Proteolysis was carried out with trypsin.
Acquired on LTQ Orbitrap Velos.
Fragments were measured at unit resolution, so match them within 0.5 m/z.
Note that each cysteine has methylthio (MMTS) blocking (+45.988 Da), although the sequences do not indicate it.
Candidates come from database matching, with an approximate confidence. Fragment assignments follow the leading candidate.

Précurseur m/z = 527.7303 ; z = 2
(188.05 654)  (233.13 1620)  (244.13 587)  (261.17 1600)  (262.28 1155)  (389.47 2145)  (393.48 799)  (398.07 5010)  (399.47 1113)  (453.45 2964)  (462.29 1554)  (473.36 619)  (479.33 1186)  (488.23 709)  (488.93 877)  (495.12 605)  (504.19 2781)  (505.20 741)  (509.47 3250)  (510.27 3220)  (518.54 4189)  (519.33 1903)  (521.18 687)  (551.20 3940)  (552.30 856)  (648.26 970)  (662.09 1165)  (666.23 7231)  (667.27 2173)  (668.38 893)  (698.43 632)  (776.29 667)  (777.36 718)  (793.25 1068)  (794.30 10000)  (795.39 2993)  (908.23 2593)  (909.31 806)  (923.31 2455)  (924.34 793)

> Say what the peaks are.
551.20: y5, 666.23: y6 +D, 794.30: y7 +K, 398.07: y7++, 923.31: y8 +E, 462.29: y8++, 261.17: b2 +ME, 504.19: b4 +KD, 662.09: b6 +SA, 793.25: b7 +M, 908.23: b8 +D, 648.26: y6-H2O, 777.36: y7-NH3, 233.13: a2, 518.54: precursor-H2O++, 505.20: b4 isotope, 552.30: y5 isotope, 667.27: y6 isotope, 795.39: y7 isotope, 909.31: b8 isotope, 924.34: y8 isotope

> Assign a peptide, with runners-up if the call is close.
MEKDSAMDK
Confidence in the match: 99%

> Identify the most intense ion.
Ion: y7. m/z: 794.30. Corresponds to the last 7 residues (KDSAMDK), charge 1+.